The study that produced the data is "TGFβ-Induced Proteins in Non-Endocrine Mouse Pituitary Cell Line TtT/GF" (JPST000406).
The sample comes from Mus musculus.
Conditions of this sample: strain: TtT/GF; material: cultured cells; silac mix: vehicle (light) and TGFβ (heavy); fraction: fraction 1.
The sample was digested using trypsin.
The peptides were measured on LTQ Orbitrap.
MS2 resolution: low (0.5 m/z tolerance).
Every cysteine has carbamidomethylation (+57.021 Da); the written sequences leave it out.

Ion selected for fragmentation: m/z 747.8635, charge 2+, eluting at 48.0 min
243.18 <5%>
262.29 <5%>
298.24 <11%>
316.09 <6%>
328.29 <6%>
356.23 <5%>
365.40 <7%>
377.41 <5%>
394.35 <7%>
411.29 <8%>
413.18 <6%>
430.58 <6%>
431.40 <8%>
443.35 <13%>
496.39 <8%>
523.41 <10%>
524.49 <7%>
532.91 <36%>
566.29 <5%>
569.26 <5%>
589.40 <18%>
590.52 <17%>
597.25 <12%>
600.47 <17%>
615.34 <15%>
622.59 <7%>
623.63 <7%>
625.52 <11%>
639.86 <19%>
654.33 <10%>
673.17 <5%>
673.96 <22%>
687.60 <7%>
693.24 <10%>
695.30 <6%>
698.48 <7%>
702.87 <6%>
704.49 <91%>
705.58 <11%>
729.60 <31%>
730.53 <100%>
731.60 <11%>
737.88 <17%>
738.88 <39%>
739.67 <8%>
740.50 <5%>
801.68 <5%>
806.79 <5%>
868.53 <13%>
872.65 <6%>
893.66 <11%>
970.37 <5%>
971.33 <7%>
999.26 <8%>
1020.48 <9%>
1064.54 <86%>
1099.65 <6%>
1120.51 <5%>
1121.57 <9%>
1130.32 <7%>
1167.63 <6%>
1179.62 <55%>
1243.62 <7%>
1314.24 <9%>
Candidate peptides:
#1 DTVDPVQDEMLAR(+6.02): confident, 99%
PTMs: a heavy SILAC label on R13 | Chemical formula: C55[13C]6H101N17O24S | Theoretical neutral mass: 1493.7127 Da | Precursor error: -0.2 ppm | Intensity explained: 33% | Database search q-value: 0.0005 | Protein's organism: Mus musculus | Observed mass: 1493.712 Da
Annotated peaks:
298.24,b3-H2O
316.09,b3
365.40,y3
413.18,b4-H2O
431.40,b4
496.39,y4
532.91,y9++
625.52,y5
639.86,y11++
738.88,p-H2O++
868.53,y7
1064.54,y9
1179.62,y10
1243.62,b11